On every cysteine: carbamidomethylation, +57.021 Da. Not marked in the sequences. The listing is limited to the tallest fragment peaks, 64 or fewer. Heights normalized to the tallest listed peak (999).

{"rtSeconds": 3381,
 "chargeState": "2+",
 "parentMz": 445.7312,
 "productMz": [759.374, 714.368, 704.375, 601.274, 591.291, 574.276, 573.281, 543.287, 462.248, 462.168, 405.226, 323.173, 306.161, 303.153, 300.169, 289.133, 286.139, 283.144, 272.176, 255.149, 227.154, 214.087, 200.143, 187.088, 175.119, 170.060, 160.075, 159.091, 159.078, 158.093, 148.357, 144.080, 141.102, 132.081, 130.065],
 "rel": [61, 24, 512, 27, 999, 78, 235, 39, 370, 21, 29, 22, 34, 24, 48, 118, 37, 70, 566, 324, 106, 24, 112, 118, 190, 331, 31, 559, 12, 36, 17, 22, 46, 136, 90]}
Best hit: WIEGVMR
Confidence: 0.99
Formula: C40H63N11O10S; Calculated monoisotopic mass: 889.4480 Da; Intensity explained: 68%; Cleavages seen: 6 of 6; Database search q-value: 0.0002; Organism: Homo sapiens; Precursor neutral mass: 889.448 Da; Residues the ladder does not order: none
Matched peaks:
158.093: y1-17
159.091: imm. W
175.119: y1
272.176: a2
286.139: int EGV
289.133: y2-17
300.169: b2
306.161: y2
405.226: y3
462.248: y4
573.281: y5-18
591.291: y5
704.375: y6

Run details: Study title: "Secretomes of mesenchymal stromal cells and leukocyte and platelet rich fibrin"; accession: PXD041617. The sample originates from Homo sapiens. Experimental condition: material: L-PRF conditioned medium; extract: conditioned medium, 3 kDa ultrafiltration. The digestion used trypsin. Acquired on LTQ Orbitrap Elite with HCD.